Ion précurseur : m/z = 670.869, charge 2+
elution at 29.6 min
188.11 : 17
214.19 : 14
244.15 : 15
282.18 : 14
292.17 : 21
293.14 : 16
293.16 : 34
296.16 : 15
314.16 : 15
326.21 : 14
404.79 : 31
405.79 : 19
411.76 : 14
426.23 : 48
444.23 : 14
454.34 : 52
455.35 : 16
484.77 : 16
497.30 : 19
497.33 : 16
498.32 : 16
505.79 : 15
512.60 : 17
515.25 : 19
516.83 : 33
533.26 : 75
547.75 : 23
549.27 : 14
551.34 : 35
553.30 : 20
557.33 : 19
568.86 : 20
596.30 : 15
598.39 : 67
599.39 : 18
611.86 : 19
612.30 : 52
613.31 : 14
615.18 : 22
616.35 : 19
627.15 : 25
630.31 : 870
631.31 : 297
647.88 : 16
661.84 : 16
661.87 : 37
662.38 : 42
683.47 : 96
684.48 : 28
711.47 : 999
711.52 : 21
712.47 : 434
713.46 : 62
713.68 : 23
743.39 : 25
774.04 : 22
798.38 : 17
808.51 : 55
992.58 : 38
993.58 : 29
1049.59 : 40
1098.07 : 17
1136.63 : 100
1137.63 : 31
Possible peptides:
#1 RVVVSGLPPSGSW: firm, 99%
PTMs: none | Monoisotopic mass: 1339.7248 Da | Intensity explained: 69% | Bonds covered: 7 of 12 | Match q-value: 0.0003 | Organism: Homo sapiens | Measured neutral mass: 1339.723 Da | Termini: one end was not made by the enzyme
Annotated peaks: 292.17 is y2+; 404.79 is b8++; 454.34 is b4+; 455.35 is b4+ 13C; 533.26 is y5+; 568.86 is b12++; 598.39 is b6+; 599.39 is b6+ 13C; 612.30 is y6-H2O+; 613.31 is y6-H2O+ 13C; 630.31 is y6+; 631.31 is y6+ 13C; 661.87 is precursor-H2O++; 683.47 is a7+; 711.47 is b7+; 743.39 is y7+; 808.51 is b8+; 992.58 is b10+; 993.58 is b10+ 13C; 1049.59 is b11+; 1136.63 is b12+; 1137.63 is b12+ 13C

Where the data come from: Source species: Homo sapiens. Sample conditions: material: neural retina; clinical group: healthy (no visual impairment). The sample was digested using chymotrypsin. Mass spectrometer: timsTOF Pro 2. Fragment masses are of low resolution, good to about 0.5 m/z.